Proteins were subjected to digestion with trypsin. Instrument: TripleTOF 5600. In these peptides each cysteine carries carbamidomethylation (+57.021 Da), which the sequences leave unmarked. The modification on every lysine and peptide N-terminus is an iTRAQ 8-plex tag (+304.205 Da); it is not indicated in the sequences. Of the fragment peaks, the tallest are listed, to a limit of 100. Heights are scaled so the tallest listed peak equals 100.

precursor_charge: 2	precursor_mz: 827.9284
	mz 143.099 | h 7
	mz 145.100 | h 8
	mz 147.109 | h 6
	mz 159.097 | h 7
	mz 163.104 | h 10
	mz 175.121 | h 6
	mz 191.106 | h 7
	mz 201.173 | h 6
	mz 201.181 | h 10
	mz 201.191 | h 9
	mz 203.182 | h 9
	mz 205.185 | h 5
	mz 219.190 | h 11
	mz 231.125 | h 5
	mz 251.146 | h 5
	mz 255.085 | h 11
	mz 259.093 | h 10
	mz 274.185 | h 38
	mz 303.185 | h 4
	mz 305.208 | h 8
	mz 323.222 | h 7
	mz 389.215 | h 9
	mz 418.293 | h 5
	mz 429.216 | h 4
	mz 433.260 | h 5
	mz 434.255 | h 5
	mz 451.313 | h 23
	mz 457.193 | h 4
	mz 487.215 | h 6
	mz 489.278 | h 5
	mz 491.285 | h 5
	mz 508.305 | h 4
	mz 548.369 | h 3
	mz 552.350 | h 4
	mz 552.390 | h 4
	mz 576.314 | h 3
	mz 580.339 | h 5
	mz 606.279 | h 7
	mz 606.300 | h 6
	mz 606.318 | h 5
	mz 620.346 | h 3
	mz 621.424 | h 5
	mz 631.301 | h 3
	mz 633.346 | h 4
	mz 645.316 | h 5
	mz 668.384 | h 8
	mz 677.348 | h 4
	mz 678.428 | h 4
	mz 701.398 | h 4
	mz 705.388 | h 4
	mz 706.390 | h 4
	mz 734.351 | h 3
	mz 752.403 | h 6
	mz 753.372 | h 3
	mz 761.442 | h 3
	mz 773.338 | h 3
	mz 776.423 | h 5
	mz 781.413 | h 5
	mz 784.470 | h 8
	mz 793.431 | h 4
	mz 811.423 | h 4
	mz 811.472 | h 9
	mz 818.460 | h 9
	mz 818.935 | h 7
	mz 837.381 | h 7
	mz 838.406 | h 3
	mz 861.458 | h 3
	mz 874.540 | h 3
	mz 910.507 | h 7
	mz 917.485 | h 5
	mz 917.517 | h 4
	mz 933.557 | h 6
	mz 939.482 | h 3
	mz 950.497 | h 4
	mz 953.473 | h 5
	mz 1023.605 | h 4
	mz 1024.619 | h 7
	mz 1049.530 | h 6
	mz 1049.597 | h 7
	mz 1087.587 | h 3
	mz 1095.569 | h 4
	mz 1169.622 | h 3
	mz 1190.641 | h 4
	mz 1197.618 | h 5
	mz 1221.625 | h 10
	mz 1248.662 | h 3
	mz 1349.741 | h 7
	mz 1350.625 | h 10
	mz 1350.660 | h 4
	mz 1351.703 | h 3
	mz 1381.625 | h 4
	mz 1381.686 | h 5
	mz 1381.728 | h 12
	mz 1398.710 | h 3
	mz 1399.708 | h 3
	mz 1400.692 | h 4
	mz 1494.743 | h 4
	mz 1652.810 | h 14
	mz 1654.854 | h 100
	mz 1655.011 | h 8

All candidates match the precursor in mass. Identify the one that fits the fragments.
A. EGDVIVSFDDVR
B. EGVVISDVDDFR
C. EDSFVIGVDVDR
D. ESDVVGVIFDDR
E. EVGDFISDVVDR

EGDVIVSFDDVR, option A.

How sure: confident
Ion assignments:
175.121,y(1)
274.185,y(2)
389.215,y(3)
950.497,y(8)
1221.625,y(11)
434.255,b(1)
491.285,b(2)
606.300,b(3)
818.460,b(5)
917.517,b(6)
1381.686,b(10)
487.215,y(4)-NH3
1248.662,b(9)-H2O
818.935,p-H2O++
1654.854,p